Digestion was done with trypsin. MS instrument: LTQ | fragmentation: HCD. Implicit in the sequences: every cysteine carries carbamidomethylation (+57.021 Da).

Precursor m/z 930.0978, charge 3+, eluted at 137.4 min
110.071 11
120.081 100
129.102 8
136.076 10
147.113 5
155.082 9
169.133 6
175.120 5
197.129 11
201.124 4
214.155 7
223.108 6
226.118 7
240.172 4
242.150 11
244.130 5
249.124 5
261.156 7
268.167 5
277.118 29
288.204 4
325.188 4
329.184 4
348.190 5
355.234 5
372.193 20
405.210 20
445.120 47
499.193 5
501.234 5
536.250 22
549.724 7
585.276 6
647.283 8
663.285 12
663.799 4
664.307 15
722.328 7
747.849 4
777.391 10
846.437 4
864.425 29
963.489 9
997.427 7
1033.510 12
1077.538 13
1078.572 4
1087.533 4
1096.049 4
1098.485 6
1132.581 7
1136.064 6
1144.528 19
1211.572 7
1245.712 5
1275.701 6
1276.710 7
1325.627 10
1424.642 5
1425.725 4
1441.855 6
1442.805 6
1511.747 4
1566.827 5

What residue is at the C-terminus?
K, that is, lysine.

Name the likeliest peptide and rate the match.
[Gln->pyro-Glu]-QIFEPGLGMEHCDTLNVSLQMGSNK
Est. probability: 0.99

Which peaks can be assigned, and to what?
imm F 120.08; y8 864.43; int(FE) 277.12; y5 536.25; b3 372.19; y4 405.21; y21²⁺ 1144.53; y6 664.31; y10 1077.54; imm H 110.07; int(LQ) 242.15; a2 197.13; y7 777.39; y9 963.49; int(PG) 155.08; y1-H2O 129.10; y6-NH3 647.28; y2 261.16; int(LQ-CO) 214.16; y3 348.19; y1 147.11; y2-NH3 244.13; int(FE-CO) 249.12; b4 501.23; int(PGL) 268.17; int(TLN) 329.18; int(PGLG) 325.19; int(SL) 201.12

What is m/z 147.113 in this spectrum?
The annotation at m/z 147.113 is y1, which stands for the last residue (K), charge 1+.

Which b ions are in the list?
b3 and b4.

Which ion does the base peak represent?
That peak, m/z 120.081, is imm F: the immonium ion of phenylalanine.

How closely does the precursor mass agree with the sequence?
The computed m/z is 930.0962; the error is therefore +1.8 ppm.